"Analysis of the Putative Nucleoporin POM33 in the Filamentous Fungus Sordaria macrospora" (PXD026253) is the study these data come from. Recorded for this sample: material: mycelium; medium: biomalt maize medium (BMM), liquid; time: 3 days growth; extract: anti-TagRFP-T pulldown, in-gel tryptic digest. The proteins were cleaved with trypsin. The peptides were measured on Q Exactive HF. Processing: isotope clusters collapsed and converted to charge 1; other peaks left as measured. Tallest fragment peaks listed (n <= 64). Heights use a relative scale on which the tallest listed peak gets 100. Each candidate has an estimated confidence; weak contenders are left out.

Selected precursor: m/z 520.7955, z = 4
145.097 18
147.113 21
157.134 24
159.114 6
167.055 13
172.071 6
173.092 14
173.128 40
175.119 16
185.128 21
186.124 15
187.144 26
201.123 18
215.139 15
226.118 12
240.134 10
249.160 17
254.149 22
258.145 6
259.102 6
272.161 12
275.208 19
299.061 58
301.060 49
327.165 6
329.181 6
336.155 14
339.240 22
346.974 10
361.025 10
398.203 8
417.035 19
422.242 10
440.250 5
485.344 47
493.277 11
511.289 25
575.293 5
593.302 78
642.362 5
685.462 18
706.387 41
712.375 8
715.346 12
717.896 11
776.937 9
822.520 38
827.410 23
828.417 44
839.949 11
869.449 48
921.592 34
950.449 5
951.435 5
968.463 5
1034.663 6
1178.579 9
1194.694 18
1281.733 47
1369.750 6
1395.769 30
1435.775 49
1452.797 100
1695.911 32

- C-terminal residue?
  It is lysine (K).

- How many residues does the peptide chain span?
  It has 20 residues.

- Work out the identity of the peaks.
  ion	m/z
y1	147.11
y2	275.21
y4	485.34
y6	685.46
y7	822.52
y8	921.59
y9	1034.66
y10	1194.69
y11	1281.73
y12	1395.77
y13	1452.80
y16	1695.91
b2	185.13
b3	272.16
y13-17	1435.78
y13-18^2+	717.90
y16-17^2+	839.95
b3-18	254.15
b6-18	511.29
a2	157.13
int. GN	172.07
int. SI-28	173.13
int. SI	201.12
int. SIG-18	240.13
int. SIG	258.15
int. GNS	259.10
int. ASIG	329.18
int. PLK	339.24

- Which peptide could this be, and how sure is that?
  LASIGSVGNSC[Carbamidomethyl]IVHSLPLKK
Match confidence: 0.99

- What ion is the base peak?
  m/z 1452.797 is assigned as y13, that is, the last 13 residues (GNSCIVHSLPLKK), charge 1+.

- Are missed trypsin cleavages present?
  1 (after K19).